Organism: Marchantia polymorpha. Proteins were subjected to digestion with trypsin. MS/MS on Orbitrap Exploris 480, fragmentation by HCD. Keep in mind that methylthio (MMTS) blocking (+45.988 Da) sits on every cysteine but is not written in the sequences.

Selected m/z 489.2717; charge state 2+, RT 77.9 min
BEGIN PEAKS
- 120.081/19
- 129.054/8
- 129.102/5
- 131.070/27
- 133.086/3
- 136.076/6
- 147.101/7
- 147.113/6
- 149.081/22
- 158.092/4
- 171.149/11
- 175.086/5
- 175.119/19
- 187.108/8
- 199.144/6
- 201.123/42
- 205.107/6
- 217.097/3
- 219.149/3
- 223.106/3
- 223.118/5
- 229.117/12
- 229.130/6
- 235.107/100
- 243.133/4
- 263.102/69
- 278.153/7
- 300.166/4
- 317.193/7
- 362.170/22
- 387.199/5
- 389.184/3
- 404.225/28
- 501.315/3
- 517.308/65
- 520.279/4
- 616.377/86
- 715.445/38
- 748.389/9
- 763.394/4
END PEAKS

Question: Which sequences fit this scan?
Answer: DFVVLSAAR (prob. 99%)

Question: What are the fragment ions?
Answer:
imm F: 120.081
y1-17: 158.092
int(VV-28): 171.149
y1: 175.119
int(VV): 199.144
int(LS): 201.123
y2-17: 229.130
a2: 235.107
b2: 263.102
y3-17: 300.166
y3: 317.193
b3: 362.170
y4-17: 387.199
y4: 404.225
y5: 517.308
y6: 616.377
y7: 715.445

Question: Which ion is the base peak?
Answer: m/z 235.107 represents a2, namely the first 2 residues (DF), charge 1+, minus CO.

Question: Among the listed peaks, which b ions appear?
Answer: b2 and b3.

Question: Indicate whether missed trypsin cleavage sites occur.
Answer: No missed cleavages.

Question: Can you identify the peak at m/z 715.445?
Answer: m/z 715.445 is identified as y7, representing the last 7 residues (VVLSAAR), charge 1+.